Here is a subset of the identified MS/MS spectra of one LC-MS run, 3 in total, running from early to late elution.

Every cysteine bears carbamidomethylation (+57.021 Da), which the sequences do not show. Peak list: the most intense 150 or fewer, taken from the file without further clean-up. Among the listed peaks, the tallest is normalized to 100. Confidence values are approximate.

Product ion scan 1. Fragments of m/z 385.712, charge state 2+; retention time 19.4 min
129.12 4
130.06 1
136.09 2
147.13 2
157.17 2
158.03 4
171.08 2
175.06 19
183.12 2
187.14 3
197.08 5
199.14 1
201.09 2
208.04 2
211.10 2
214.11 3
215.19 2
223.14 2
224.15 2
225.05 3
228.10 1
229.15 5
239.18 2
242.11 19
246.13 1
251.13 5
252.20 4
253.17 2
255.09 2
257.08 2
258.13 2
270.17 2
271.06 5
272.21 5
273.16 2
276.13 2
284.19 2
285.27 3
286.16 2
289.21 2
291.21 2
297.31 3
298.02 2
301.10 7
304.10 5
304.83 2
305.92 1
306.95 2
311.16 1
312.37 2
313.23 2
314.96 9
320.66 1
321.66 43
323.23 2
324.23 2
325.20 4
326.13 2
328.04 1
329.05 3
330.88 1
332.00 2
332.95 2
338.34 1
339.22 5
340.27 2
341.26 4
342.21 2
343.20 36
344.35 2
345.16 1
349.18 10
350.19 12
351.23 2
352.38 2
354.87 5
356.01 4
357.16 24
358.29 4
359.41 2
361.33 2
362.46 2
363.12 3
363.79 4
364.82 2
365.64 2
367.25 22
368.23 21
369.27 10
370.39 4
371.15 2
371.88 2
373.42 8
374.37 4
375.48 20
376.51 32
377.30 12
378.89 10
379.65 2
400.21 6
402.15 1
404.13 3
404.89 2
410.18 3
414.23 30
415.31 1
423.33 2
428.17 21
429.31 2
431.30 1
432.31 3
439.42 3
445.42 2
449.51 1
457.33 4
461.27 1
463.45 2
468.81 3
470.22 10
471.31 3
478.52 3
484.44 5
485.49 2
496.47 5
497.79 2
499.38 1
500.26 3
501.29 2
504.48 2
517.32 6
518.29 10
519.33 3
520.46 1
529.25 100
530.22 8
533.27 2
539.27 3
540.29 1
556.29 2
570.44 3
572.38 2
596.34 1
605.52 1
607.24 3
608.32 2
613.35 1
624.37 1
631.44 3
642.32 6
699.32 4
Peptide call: AGIDAPAR 0.99
Modifications: none
Peak labels:
ion	m/z
b2	129.12
y1-NH3	158.03
y1	175.06
a3	214.11
y2-NH3	229.15
b3	242.11
y6^2+	321.66
y3-H2O	325.20
b4-H2O	339.22
y3	343.20
y7^2+	350.19
b4	357.16
b4 13C	358.29
parent-H2O^2+	376.51
b5-H2O	410.18
y4	414.23
y4 13C	415.31
b5	428.17
b5 13C	429.31
y5	529.25
y5 13C	530.22
y6	642.32
y7	699.32

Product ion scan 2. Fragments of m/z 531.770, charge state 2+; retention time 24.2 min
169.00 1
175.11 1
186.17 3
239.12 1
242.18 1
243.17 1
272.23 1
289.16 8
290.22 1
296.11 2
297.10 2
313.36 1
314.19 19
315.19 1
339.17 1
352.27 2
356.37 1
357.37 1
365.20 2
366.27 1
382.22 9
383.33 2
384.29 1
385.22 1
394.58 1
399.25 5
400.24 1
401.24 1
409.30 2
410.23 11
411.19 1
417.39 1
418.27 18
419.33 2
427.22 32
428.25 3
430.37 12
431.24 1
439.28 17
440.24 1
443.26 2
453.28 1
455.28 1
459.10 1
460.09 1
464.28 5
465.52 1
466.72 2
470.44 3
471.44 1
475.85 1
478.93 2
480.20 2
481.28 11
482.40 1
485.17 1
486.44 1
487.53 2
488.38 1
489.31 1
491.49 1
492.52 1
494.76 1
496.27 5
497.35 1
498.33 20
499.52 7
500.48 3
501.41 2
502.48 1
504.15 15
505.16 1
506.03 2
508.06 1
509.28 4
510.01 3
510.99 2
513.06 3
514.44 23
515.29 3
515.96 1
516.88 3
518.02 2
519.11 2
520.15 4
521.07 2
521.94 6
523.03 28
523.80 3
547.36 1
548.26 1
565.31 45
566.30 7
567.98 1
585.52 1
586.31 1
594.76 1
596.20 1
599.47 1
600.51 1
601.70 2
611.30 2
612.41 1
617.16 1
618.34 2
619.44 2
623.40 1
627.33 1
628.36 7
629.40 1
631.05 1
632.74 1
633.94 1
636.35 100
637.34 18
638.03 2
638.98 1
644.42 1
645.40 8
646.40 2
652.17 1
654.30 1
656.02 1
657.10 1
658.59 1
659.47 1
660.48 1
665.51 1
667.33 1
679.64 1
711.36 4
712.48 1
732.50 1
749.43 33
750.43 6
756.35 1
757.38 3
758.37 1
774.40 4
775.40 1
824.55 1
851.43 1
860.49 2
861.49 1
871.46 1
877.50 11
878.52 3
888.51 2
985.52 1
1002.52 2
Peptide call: ANQIAFENR 0.99
Modifications: none
Peak labels:
ion	m/z
b2	186.17
y2	289.16
b3-NH3	297.10
b3	314.19
a4	399.25
b4-H2O	409.30
b4-NH3	410.23
b4-NH3 13C	411.19
y3	418.27
y3 13C	419.33
b4	427.22
b4 13C	428.25
y7-H2O^2+	430.37
y7^2+	439.28
b5-NH3	481.28
b5-NH3 13C	482.40
y8^2+	496.27
b5	498.33
b5 13C	499.52
parent-H2O^2+	523.03
y4	565.31
y4 13C	566.30
y5-H2O	618.34
b6-NH3	628.36
b6-NH3 13C	629.40
y5	636.35
y5 13C	637.34
b6	645.40
b6 13C	646.40
y6	749.43
y6 13C	750.43
b7-NH3	757.38
b7-NH3 13C	758.37
b7	774.40
b7 13C	775.40
y7	877.50
y7 13C	878.52

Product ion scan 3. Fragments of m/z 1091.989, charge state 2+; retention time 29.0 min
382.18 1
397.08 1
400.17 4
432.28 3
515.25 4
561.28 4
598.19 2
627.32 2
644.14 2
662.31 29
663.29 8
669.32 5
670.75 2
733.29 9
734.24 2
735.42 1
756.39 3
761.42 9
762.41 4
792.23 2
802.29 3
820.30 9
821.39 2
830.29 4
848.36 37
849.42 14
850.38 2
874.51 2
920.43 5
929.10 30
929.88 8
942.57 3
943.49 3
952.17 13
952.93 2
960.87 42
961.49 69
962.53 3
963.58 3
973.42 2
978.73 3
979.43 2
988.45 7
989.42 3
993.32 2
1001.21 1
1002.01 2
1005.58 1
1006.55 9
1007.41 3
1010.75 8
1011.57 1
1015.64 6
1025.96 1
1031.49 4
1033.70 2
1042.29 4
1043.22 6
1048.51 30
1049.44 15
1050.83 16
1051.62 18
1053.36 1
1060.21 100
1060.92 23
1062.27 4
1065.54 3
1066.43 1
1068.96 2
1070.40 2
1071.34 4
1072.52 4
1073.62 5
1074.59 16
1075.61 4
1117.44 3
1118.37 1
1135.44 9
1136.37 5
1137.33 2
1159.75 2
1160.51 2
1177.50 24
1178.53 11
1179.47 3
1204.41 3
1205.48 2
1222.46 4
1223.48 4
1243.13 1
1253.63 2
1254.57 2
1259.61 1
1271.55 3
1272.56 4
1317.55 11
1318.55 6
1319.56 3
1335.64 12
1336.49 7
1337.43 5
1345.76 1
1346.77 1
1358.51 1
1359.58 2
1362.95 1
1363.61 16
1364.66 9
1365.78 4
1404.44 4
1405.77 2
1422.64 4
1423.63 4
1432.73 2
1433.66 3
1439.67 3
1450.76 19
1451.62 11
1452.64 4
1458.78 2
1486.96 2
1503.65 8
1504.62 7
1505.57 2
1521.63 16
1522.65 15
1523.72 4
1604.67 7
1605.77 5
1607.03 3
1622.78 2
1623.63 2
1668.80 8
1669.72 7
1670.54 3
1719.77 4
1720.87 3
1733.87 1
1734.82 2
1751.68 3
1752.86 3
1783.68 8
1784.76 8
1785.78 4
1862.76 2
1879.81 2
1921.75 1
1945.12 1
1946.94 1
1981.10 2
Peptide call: YVHDM(ox)ASWESLSVTEQER 0.99
Modifications: oxidation on M5
Peak labels:
ion	m/z
b3	400.17
y3	432.28
b4	515.25
y4	561.28
y5 or b5	662.31
b6	733.29
b6 13C	734.24
y6	761.42
y6 13C	762.41
b7-H2O	802.29
b7	820.30
b7 13C	821.39
y7-H2O	830.29
y7	848.36
y7 13C	849.42
y8-H2O	943.49
y16-H2O^2+	952.17
y16^2+	960.87
y8	961.49
y8 13C	962.53
b8-H2O	988.45
b8-H2O 13C	989.42
b8	1006.55
b8 13C	1007.41
y9-NH3	1031.49
y9	1048.51
y9 13C	1049.44
b9-H2O	1117.44
b9-H2O 13C	1118.37
b9	1135.44
b9 13C	1136.37
y10	1177.50
y10 13C	1178.53
b10-H2O	1204.41
b10-H2O 13C	1205.48
b10	1222.46
b11-H2O	1317.55
b11-H2O 13C	1318.55
b11	1335.64
b11 13C	1336.49
y11	1363.61
y11 13C	1364.66
b12-H2O	1404.44
b12	1422.64
b12 13C	1423.63
y12-NH3	1433.66
y12	1450.76
y12 13C	1451.62
b13-H2O or y13-H2O	1503.65
y13 or b13	1521.63
b14-H2O	1604.67
b14-H2O 13C	1605.77
y14	1668.80
y14 13C	1669.72
b15	1751.68
b15 13C	1752.86
y15	1783.68
y15 13C	1784.76
b16	1879.81

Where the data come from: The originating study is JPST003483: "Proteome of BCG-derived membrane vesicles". The sample comes from Mycobacterium tuberculosis variant bovis BCG. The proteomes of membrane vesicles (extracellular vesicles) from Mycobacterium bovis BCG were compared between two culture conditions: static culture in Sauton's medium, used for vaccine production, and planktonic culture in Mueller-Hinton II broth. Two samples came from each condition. Experimental condition: strain: BCG; material: membrane vesicles; extract: SDS-PAGE in-gel tryptic digest. Digestion was done with trypsin. Measurements were performed with LTQ Orbitrap Velos Pro as the instrument. Fragment m/z values are accurate only to about 0.5.